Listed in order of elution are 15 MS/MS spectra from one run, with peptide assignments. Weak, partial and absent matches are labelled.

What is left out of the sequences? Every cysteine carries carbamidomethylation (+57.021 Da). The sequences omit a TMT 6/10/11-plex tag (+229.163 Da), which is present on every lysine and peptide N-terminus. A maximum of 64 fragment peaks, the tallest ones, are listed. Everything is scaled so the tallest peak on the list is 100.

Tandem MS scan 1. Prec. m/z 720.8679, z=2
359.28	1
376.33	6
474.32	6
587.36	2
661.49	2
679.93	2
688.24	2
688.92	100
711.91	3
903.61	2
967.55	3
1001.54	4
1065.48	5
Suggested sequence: EDLESM[Oxidation]DK (very likely, 90%)
Formula: C54[13C]8H103N11[15N]2O23S
Source protein: RNA polymerase II subunit A C-terminal domain phosphatase (CTDP1, Q9Y5B0)
Peak assignments:
- 376.33: y1
- 1065.48: b7
- 711.91: precursor-18^2
- 967.55: y6
- 587.36: b3

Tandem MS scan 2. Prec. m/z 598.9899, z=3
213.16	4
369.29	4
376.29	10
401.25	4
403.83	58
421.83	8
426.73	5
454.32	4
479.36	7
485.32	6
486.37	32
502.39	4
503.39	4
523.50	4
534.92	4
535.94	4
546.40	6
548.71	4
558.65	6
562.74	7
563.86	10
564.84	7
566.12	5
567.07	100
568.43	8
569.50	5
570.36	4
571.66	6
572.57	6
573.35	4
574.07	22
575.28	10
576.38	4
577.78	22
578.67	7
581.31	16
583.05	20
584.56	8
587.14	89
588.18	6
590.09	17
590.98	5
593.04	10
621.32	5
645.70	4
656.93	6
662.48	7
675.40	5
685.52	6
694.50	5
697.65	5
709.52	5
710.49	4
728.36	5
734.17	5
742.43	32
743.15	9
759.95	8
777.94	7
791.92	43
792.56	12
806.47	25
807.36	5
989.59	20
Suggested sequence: ELAGNSSTPPPVSPGR (very likely, 90%)
Formula: C74[13C]4H128N21[15N]O26
Source protein: B-cell lymphoma/leukemia 11B (BCL11B, Q9C0K0)
Peak assignments:
- 403.83: y8^2
- 486.37: b8-18^2
- 806.47: y8
- 989.59: b8
- 662.48: y14^2
- 807.36: y8 iso1
- 709.52: y7

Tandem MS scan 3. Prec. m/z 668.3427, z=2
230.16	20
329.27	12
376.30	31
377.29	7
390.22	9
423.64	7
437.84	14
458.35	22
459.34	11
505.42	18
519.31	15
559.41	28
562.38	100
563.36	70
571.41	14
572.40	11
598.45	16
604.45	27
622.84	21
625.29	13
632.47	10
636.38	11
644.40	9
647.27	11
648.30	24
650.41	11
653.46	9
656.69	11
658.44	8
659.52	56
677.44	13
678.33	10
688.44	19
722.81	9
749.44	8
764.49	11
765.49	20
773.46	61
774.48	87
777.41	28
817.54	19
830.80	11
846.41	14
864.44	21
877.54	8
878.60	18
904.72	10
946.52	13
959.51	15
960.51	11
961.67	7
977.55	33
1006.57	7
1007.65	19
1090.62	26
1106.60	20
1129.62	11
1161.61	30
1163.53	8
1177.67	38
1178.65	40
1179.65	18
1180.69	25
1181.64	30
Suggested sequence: CEEESLLAR (near certain, 99%)
Formula: C52[13C]4H95N14[15N]O20S
Source protein: Histone-lysine N-methyltransferase, H3 lysine-36 specific (NSD1, Q96L73)
Peak assignments:
- 659.52: precursor-18^2
- 977.55: b6
- 1161.61: b8
- 777.41: b4
- 559.41: y5
- 1090.62: b7
- 648.30: b3
- 864.44: b5
- 817.54: y7
- 688.44: y6
- 959.51: b6-18
- 519.31: b2
- 846.41: b5-18
- 946.52: y8
- 960.51: b6-18 iso1
- 390.22: b1
- 749.44: a4

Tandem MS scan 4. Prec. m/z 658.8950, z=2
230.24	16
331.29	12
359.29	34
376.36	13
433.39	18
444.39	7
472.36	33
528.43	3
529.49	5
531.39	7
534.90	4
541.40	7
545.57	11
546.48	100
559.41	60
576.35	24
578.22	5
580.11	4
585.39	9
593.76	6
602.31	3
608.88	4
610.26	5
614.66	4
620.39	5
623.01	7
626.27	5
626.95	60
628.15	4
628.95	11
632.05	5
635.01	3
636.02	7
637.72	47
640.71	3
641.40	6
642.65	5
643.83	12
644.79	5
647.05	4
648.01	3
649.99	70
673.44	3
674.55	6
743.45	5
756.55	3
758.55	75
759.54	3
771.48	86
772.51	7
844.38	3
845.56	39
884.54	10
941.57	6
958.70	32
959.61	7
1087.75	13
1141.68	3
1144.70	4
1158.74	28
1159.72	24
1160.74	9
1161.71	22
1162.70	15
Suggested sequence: ELSPDLGK (near certain, 99%)
Formula: C53[13C]8H103N11[15N]2O18
Source protein: E3 ISG15--protein ligase HERC5 (HERC5, Q9UII4)
Peak assignments:
- 546.48: y3
- 771.48: b5
- 758.55: y5
- 649.99: precursor-18^2
- 559.41: b3
- 845.56: y6
- 359.29: b1
- 472.36: b2
- 958.70: y7
- 433.39: y2
- 376.36: y1
- 331.29: a1
- 884.54: b6
- 444.39: a2
- 772.51: b5 iso1
- 531.39: a3
- 541.40: b3-18
- 959.61: y7 iso1
- 941.57: b7
- 743.45: a5
- 529.49: y3-17
- 759.54: y5 iso1
- 528.43: y3-18

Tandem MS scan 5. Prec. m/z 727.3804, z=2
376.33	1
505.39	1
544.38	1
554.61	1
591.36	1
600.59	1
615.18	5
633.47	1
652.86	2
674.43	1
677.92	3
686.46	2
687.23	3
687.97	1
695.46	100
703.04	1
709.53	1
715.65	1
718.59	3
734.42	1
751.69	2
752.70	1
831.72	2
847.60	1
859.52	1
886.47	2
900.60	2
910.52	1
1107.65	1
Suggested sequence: TNVALMCM[Oxidation]LR (likely, 80%) or TNVALM[Oxidation]CMLR (long shot, 10%)
Source protein: U5 small nuclear ribonucleoprotein 200 kDa helicase (SNRNP200, O75643)
Peak assignments under the best match:
- 615.18: b4
- 718.59: precursor-18^2

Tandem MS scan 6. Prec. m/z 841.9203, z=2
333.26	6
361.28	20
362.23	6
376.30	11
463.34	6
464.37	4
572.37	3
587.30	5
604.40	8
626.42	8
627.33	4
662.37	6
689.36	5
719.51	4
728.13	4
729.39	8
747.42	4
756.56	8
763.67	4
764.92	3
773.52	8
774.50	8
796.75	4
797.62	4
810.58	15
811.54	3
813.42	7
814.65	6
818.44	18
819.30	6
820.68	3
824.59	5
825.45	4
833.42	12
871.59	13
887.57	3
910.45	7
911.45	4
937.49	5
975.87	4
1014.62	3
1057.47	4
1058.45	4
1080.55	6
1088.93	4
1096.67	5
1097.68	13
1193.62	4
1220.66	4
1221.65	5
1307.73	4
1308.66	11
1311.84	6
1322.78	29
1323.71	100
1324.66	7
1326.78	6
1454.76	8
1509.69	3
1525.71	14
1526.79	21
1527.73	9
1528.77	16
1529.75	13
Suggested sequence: MPECYFYSK (near certain, 99%)
Formula: C72[13C]8H117N13[15N]2O20S2
Peak assignments:
- 1322.78: y8
- 361.28: b1
- 376.30: y1
- 604.40: y7-18^2
- 626.42: y3
- 773.52: y4
- 756.56: y4-17
- 729.39: b4-18
- 910.45: b5
- 333.26: a1
- 463.34: y2
- 362.23: b1 iso1
- 1096.67: y6
- 587.30: b3
- 911.45: b5 iso1
- 1220.66: b7
- 1307.73: b8
- 627.33: y3 iso1
- 747.42: b4
- 1057.47: b6

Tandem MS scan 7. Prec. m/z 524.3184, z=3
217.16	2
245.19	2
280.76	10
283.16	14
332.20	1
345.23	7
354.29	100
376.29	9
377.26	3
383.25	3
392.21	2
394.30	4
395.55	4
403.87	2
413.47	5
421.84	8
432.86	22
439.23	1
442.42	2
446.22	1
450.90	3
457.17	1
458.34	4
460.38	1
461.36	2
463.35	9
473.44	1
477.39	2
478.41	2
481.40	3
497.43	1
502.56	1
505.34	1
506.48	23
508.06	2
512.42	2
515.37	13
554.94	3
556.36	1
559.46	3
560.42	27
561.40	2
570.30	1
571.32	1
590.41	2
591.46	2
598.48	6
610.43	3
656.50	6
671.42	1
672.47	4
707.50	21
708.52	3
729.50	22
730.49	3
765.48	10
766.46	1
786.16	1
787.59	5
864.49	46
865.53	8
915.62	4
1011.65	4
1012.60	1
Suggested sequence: LICLPGQPSK (near certain, 98%)
Formula: C65[13C]8H125N15[15N]2O18S
Source protein: Protein PTHB1 (BBS9, Q3SYG4)
Peak assignments:
- 560.42: y3
- 506.48: b7^2
- 729.50: b4
- 280.76: y3^2
- 463.35: y2
- 376.29: y1
- 421.84: y6^2
- 1011.65: b7
- 554.94: b8^2
- 730.49: b4 iso1
- 377.26: y1 iso1
- 561.40: y3 iso1
- 442.42: b6^2
- 1012.60: b7 iso1

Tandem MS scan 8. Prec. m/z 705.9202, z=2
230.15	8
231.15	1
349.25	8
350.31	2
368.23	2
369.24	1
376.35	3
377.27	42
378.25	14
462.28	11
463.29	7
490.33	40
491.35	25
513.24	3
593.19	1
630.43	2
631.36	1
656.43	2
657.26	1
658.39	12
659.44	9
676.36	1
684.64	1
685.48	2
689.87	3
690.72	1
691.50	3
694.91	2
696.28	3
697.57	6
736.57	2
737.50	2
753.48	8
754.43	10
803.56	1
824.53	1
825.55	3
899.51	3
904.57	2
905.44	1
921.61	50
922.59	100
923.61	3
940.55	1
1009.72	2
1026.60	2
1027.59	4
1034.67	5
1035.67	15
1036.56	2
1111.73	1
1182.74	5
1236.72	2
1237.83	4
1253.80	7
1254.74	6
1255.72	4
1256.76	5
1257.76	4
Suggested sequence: FIPAPPSSPLR (near certain, 99%)
Formula: C64[13C]4H108N15[15N]O16
Source protein: CCR4-NOT transcription complex subunit 10 (CNOT10, Q9H9A5)
Peak assignments:
- 922.59: b7-17
- 921.61: y9
- 377.27: b1
- 490.33: b2
- 378.25: b1 iso1
- 658.39: b4
- 462.28: a2
- 349.25: a1
- 753.48: y7
- 1034.67: y10
- 923.61: b7-17 iso1
- 737.50: b5-18
- 1026.60: b8
- 1236.72: b10

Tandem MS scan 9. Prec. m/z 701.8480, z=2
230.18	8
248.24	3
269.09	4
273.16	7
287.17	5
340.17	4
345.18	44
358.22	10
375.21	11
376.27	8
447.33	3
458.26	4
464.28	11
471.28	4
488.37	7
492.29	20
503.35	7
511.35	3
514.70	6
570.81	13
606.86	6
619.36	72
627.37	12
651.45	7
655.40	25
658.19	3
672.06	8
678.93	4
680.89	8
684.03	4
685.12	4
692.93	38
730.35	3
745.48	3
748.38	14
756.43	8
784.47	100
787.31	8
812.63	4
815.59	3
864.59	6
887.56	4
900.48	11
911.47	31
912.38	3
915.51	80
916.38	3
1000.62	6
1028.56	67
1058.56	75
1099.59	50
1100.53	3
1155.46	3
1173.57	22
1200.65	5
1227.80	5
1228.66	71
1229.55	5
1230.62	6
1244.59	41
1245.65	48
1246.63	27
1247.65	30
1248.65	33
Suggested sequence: DFYEMLAER (near certain, 99%)
Formula: C60[13C]4H96N13[15N]O19S
Source protein: Msx2-interacting protein (SPEN, Q96T58)
Peak assignments:
- 784.47: b4
- 915.51: b5
- 1058.56: y8
- 619.36: y5
- 1228.66: b8
- 1028.56: b6
- 1099.59: b7
- 345.18: b1
- 692.93: precursor-18^2
- 911.47: y7
- 655.40: b3
- 492.29: b2
- 748.38: y6
- 627.37: a3
- 464.28: a2
- 375.21: y3
- 358.22: y3-17
- 756.43: a4
- 488.37: y4
- 1000.62: a6
- 1200.65: a8
- 1229.55: b8 iso1
- 287.17: y2-17
- 887.56: a5
- 471.28: y4-17
- 1100.53: b7 iso1
- 916.38: b5 iso1
- 730.35: y6-18
- 912.38: y7 iso1

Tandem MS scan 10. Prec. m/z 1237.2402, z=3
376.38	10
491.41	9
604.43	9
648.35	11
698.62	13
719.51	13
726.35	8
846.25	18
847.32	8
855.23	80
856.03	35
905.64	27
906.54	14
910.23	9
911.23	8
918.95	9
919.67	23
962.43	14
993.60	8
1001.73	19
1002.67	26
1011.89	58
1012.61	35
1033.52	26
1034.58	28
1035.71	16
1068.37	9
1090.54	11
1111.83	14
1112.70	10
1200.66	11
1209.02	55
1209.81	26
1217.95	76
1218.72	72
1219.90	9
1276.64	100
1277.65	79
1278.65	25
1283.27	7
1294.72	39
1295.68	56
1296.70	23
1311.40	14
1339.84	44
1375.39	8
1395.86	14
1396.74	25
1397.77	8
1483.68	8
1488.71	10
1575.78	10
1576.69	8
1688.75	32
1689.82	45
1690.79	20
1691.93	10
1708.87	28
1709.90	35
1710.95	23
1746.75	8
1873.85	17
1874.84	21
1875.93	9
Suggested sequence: DGDTQTDAGGEPDSLGQQPTDTPYEWDLDK (near certain, 99%)
Formula: C152[13C]8H239N37[15N]2O62
Source protein: 17S U2 SnRNP complex component HTATSF1 (HTATSF1, O43719)
Peak assignments:
- 1276.64: b11
- 855.23: y12^2
- 1277.65: b11 iso1
- 1217.95: y19^2
- 1011.89: y15^2
- 1209.02: b22^2
- 1294.72: y8
- 1709.90: y12 iso1
- 1688.75: b15
- 1708.87: y12
- 1034.58: y6
- 905.64: y5
- 1033.52: b8
- 1002.67: y15-18^2
- 1874.84: b17 iso1
- 1001.73: b18^2
- 1873.85: b17
- 1035.71: y6 iso1
- 906.54: y5 iso1
- 1111.83: y17^2
- 962.43: b7
- 1395.86: y9
- 719.51: y4
- 698.62: y9^2
- 1090.54: b9
- 1488.71: b13
- 376.38: y1
- 1575.78: b14
- 918.95: y13^2
- 604.43: y3
- 1068.37: y16^2
- 491.41: y2
- 1576.69: b14 iso1

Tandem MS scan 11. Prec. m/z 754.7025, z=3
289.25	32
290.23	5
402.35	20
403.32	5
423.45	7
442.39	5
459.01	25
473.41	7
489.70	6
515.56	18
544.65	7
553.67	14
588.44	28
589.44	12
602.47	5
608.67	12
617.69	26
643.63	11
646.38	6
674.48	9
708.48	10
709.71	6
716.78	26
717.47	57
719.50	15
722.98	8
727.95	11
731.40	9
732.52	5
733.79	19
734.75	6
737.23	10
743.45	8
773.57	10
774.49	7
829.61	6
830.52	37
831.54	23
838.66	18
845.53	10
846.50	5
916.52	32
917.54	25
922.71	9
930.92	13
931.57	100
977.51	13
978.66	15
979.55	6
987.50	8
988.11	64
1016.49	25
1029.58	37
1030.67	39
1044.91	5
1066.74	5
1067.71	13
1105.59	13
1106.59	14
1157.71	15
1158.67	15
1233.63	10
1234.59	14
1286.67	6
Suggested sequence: WDAENAIQQM[Oxidation]GGQWLGGR (near certain, 99%)
Formula: C95[13C]4H149N28[15N]O30S
Source protein: Cytotoxic granule associated RNA binding protein TIA1 (TIA1, P31483)
Peak assignments:
- 830.52: y8
- 1029.58: b7
- 289.25: y3
- 916.52: b6
- 588.44: y5
- 617.69: y11^2
- 716.78: b10^2
- 831.54: y8 iso1
- 402.35: y4
- 1157.71: b8
- 978.66: b15-18^2
- 553.67: y10^2
- 977.51: y9
- 1105.59: y10
- 930.92: b14^2
- 589.44: y5 iso1
- 643.63: b9^2
- 773.57: y7
- 845.53: b5
- 1233.63: y11
- 731.40: b4
- 987.50: b15^2
- 403.32: y4 iso1
- 846.50: b5 iso1
- 602.47: b3
- 732.52: b4 iso1

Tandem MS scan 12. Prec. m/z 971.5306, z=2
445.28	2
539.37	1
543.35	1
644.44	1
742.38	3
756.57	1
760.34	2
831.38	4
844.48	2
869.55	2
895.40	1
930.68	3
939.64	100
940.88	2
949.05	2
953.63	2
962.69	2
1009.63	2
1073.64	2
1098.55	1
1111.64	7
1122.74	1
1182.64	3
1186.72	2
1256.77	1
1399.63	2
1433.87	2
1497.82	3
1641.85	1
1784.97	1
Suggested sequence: AGSPTLLNCLM[Oxidation]YK (very likely, 90%)
Formula: C80[13C]8H146N18[15N]2O24S2
Source protein: Dolichyl-diphosphooligosaccharide--protein glycosyltransferase subunit STT3B (STT3B, Q8TCJ2)
Peak assignments:
- 1497.82: y10
- 869.55: b7
- 756.57: b6
- 1256.77: b10
- 539.37: y2

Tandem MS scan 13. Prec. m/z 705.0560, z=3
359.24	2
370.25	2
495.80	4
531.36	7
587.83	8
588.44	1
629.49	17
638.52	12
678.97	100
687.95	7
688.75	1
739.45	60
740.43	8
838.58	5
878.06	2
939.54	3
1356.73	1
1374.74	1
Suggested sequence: EMASLSAAAITVPPSVPSR (toss-up, 60%)
Peak assignments:
- 678.97: b12-18^2
- 739.45: y7
- 629.49: b11-18^2
- 638.52: b11^2
- 587.83: b10^2
- 740.43: y7 iso1
- 687.95: b12^2
- 531.36: b9^2
- 838.58: y8
- 495.80: b8^2
- 939.54: y9
- 370.25: y7^2
- 1374.74: b12
- 1356.73: b12-18

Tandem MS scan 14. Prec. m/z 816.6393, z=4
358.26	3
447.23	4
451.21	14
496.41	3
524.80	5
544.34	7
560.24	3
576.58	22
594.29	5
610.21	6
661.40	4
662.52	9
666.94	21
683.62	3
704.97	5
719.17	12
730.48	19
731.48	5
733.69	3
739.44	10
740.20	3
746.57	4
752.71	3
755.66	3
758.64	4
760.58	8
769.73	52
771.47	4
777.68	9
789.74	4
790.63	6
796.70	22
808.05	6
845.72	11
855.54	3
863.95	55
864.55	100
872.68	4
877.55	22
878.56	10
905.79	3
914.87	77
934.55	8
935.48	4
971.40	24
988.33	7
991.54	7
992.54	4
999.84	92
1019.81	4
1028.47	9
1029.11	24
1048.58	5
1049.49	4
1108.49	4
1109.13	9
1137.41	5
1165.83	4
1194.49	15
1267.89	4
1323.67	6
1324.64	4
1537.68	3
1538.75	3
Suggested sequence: QWWFGGGCDLTPTYLNQEDAVHFHR (near certain, 99%)
Formula: C146[13C]4H208N39[15N]O41S
Source protein: Oxygen-dependent coproporphyrinogen-III oxidase, mitochondrial (CPOX, P36551)
Peak assignments:
- 914.87: y15^2
- 863.95: y14^2
- 769.73: b11^2
- 971.40: y16^2
- 877.55: b4
- 796.70: y21^3
- 576.58: y14^3
- 730.48: b3
- 1194.49: y21^2
- 719.17: b10^2
- 845.72: y22^3
- 878.56: b4 iso1
- 739.44: y18^3
- 1028.47: y17^2
- 777.68: y20^3
- 662.52: b9^2
- 934.55: b5
- 991.54: b6
- 544.34: b2
- 1323.67: b9
- 731.48: b3 iso1
- 1048.58: b7
- 1137.41: y19^2
- 1165.83: y20^2
- 1324.64: b9 iso1
- 935.48: b5 iso1
- 1267.89: y22^2
- 1108.49: y18^2
- 1049.49: b7 iso1
- 1538.75: b11 iso1
- 358.26: b1
- 683.62: y11^2
- 1537.68: b11

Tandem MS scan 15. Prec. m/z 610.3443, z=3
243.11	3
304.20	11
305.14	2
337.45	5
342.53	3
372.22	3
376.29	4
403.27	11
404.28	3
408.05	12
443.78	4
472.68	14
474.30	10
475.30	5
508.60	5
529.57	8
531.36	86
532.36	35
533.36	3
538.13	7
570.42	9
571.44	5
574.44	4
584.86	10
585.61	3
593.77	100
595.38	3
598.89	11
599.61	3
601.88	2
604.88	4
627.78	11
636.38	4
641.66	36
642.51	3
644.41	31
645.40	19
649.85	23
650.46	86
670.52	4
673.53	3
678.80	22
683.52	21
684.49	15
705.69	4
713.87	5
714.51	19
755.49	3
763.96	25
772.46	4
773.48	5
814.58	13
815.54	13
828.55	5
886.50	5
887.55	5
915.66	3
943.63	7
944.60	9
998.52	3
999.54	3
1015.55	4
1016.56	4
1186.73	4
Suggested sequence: VLQLMENQIGAVER (near certain, 99%)
Formula: C76[13C]4H138N21[15N]O24S
Source protein: Slit homolog 1 protein (SLIT1, O75093)
Peak assignments:
- 593.77: b8^2
- 531.36: y5
- 532.36: y5 iso1
- 644.41: y6
- 649.85: b9^2
- 678.80: b10^2
- 683.52: b4
- 814.58: b5
- 408.05: b5^2
- 403.27: y3
- 304.20: y2
- 474.30: y4
- 570.42: b3
- 943.63: b6
- 886.50: y8
- 772.46: y7
- 443.78: y8^2
- 1015.55: y9
- 404.28: y3 iso1
- 998.52: y9-17

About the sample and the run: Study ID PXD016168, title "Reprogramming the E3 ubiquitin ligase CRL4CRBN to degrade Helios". This sample is of Homo sapiens origin. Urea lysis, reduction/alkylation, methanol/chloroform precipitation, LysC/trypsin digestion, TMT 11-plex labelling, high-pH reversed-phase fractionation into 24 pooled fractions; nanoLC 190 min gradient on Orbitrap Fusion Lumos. Experimental condition: run type: fraction series; strain: Jurkat; material: cells; health: T-cell acute lymphoblastic leukemia cell line; time: 4 hours; tmt channels: vehicle (DMSO) x3, ALV1 1 µM, ALV2 1 µM; fraction: 23. The digest was prepared with trypsin. Which instrument and fragmentation? Orbitrap Fusion Lumos and CID. Expect fragment mass errors of up to 0.5 m/z.